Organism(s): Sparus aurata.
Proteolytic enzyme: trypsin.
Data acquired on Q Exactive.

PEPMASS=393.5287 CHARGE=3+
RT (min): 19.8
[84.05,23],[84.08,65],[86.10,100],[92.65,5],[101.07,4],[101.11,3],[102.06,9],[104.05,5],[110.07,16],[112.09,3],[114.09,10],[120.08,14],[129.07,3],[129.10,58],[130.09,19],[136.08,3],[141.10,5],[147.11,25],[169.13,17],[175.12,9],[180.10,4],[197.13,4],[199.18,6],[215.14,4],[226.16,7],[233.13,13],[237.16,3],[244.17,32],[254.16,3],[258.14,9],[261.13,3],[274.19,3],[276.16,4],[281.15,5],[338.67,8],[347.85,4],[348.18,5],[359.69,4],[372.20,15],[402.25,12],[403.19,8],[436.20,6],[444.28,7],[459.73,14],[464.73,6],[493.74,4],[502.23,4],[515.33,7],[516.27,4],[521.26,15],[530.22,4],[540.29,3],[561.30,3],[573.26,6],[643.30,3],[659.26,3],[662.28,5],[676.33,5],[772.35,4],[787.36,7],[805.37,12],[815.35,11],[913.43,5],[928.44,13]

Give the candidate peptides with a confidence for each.
M[Oxidation]LIEDREEK 0.99

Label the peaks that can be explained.
86.10 -> imm. L/I, 84.08 -> imm. K-NH3, 129.10 -> y1-H2O, 147.11 -> y1, 84.05 -> imm. E-H2O, 130.09 -> y1-NH3, 372.20 -> prec-CH4SO 3+, 459.73 -> y7 2+, 233.13 -> a2, 805.37 -> y6, 102.06 -> imm. E, 258.14 -> y2-H2O, 338.67 -> y5 2+, 403.19 -> y6 2+, 787.36 -> y6-H2O, 676.33 -> y5, 104.05 -> imm. M, 281.15 -> y4 2+, 516.27 -> y8 2+, 530.22 -> int(EDRE), 197.13 -> b2-CH4SO, 276.16 -> y2, 101.11 -> imm. K, 261.13 -> b2, 561.30 -> y4, 112.09 -> imm. R-NH3

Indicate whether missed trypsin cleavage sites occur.
Cleavage was missed after R6, for a total of 1.

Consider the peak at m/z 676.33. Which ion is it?
The ion at m/z 676.33 is y5, corresponding to the last 5 residues (DREEK), charge 1+.

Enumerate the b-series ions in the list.
b2.

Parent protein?
Inter-alpha-trypsin inhibitor heavy chain H3 (ITIH3, A0A671VC43), residues 386 to 394.